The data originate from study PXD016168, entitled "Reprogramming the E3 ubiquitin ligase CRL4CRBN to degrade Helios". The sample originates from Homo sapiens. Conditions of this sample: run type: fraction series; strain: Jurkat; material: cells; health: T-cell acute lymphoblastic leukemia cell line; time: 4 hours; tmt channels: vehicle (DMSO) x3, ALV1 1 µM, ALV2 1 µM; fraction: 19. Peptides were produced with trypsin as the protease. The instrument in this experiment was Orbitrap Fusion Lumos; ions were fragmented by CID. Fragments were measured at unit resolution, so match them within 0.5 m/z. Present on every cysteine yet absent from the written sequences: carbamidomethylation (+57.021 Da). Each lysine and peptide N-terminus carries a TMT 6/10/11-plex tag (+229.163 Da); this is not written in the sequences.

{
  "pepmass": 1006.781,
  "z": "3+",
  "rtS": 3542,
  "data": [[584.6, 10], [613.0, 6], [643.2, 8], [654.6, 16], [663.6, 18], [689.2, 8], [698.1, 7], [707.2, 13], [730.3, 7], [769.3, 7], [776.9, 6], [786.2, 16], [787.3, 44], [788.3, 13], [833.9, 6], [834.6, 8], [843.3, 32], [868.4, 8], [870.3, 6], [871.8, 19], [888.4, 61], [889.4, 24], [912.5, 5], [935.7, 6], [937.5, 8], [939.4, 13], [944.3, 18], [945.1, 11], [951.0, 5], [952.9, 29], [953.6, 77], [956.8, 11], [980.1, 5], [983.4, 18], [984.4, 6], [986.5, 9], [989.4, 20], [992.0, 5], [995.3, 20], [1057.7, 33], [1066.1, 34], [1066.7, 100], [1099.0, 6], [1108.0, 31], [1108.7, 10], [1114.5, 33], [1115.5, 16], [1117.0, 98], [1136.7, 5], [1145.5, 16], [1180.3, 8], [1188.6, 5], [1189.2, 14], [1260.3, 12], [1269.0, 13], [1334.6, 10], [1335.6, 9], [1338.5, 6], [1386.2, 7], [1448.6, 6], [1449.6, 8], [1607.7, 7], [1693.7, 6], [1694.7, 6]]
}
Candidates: {"NPHTATTTNGTSGTNGYLLTGSCSM(+15.99)DD": "99%"}
Mods: oxidation on M25 | Formula: C118[13C]4H193N34[15N]O50S2 | Bond coverage: 14 of 26 | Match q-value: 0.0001 | Protein match: Ceramide synthase 6 (CERS6, Q6ZMG9) | Location: 358-384 | Taxon: Homo sapiens | Neutral mass: 3017.321 Da
Interpreted peaks: 643.2 (y5); 730.3 (y6); 787.3 (y7); 888.4 (y8); 1114.5 (y10); 1334.6 (y12); 1448.6 (y13); 1693.7 (y16); 1338.5 (y26++); 584.6 (b9++); 613.0 (b10++); 663.6 (b11++); 707.2 (b12++); 786.2 (b14++); 843.3 (b15++); 871.8 (b16++); 952.9 (b17++); 1066.1 (b19++); 1117.0 (b20++); 1145.5 (b21++); 1188.6 (b22++); 1269.0 (b23++); 769.3 (y7-H2O); 870.3 (y8-H2O); 983.4 (y9-H2O); 776.9 (b14-H2O++); 788.3 (y7 13C); 889.4 (y8 13C); 984.4 (y9-H2O 13C); 1115.5 (y10 13C); 1335.6 (y12 13C); 1694.7 (y16 13C)